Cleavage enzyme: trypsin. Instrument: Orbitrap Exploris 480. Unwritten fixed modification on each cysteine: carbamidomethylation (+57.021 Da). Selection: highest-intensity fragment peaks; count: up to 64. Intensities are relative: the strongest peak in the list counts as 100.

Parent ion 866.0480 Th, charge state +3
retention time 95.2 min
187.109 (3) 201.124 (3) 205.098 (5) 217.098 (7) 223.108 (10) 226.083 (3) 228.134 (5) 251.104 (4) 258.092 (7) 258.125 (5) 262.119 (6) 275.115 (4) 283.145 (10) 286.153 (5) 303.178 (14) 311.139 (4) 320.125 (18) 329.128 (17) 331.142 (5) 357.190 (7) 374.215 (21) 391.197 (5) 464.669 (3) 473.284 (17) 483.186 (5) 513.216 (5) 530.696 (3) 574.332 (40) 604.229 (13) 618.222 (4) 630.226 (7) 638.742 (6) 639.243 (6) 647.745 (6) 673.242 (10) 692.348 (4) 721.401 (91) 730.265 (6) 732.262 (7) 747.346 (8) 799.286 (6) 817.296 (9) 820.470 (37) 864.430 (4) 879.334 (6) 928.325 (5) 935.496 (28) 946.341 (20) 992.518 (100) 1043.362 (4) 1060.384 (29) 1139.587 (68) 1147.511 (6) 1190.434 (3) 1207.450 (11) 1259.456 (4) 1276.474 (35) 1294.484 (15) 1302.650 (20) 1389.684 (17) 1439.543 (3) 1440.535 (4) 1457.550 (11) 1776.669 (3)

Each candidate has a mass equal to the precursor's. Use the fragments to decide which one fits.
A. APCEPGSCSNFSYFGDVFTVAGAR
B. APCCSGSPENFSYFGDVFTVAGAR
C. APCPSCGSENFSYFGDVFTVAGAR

C, that is, APCPSCGSENFSYFGDVFTVAGAR.

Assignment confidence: highly likely, 95%
Close rivals: PACPSCGSENFSYFGDVFTVAGAR (less likely, 5%)
Fragment annotation for the leading candidate: 303.18 y3 | 374.22 y4 | 473.28 y5 | 574.33 y6 | 721.40 y7 | 820.47 y8 | 935.50 y9 | 992.52 y10 | 1139.59 y11 | 1302.65 y12 | 1389.68 y13 | 329.13 b3 | 513.22 b5 | 673.24 b6 | 730.27 b7 | 817.30 b8 | 946.34 b9 | 1060.38 b10 | 1207.45 b11 | 1294.48 b12 | 1457.55 b13 | 1776.67 b16 | 286.15 y3-NH3 | 357.19 y4-NH3 | 799.29 b8-H2O | 928.33 b9-H2O | 1043.36 b10-NH3 | 1190.43 b11-NH3 | 1276.47 b12-H2O | 1439.54 b13-H2O | 1440.54 b13-NH3 | 201.12 int. TV | 205.10 int. FG | 223.11 int. SY-CO | 228.13 int. VAG | 251.10 int. SY | 258.09 int. PC | 262.12 int. NF | 283.15 int. YF-CO | 311.14 int. YF | 320.13 int. FGD | 483.19 int. YFGD | 618.22 int. PSCGSE